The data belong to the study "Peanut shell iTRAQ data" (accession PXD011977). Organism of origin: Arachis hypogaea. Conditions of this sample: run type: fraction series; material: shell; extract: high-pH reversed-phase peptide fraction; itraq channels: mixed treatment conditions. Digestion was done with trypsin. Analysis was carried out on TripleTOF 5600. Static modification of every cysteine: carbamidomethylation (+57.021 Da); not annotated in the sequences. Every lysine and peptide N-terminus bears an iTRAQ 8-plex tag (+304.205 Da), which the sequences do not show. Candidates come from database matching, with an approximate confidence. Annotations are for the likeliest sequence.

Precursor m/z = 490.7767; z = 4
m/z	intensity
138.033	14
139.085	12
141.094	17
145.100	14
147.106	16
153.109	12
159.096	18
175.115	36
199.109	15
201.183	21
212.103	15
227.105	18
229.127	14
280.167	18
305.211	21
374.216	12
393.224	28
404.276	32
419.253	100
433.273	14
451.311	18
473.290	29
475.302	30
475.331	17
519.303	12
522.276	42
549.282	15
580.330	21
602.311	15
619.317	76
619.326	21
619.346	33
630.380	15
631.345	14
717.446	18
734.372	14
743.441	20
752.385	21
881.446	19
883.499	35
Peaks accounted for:
175.115 → y1 +R
393.224 → y3 +FA
522.276 → y4 +E
619.317 → y5 +P
419.253 → b1 +N
743.441 → b4 +PNL
229.127 → y2-NH3
883.499 → b6-H2O
305.211 → intact tag
Suggested sequence: NPNLASLIVDPEFAR (90%)
Mods: only the fixed ones; Error: +2.3 ppm; Matched intensity: 40%; Bond coverage: 6 of 14; Stretches of unproven order: P2-L4, A5-D10, F13-A14